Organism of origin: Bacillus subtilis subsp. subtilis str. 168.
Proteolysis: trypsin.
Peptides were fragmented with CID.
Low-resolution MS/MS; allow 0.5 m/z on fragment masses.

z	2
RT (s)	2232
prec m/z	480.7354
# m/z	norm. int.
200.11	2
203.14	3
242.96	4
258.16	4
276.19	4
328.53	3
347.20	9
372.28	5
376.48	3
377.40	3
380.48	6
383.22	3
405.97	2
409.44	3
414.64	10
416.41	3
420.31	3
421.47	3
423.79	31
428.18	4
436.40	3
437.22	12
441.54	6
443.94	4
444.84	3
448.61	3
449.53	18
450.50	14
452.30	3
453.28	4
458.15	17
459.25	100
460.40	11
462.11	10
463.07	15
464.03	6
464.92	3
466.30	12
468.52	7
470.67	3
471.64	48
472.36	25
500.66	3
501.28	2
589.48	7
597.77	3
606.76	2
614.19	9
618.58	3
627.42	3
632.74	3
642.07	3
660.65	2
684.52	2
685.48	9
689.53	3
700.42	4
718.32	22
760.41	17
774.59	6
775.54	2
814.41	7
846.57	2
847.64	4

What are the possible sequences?
1. (carb)-AQEELAEK (strong, 90%)

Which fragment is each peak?
258.16 y(2)-18, 276.19 y(2), 347.20 y(3), 372.28 b(3), 423.79 y(7)(2+), 471.64 precursor-18(2+), 501.28 b(4), 589.48 y(5), 614.19 b(5), 685.48 b(6), 700.42 y(6)-18, 718.32 y(6), 814.41 b(7), 846.57 y(7)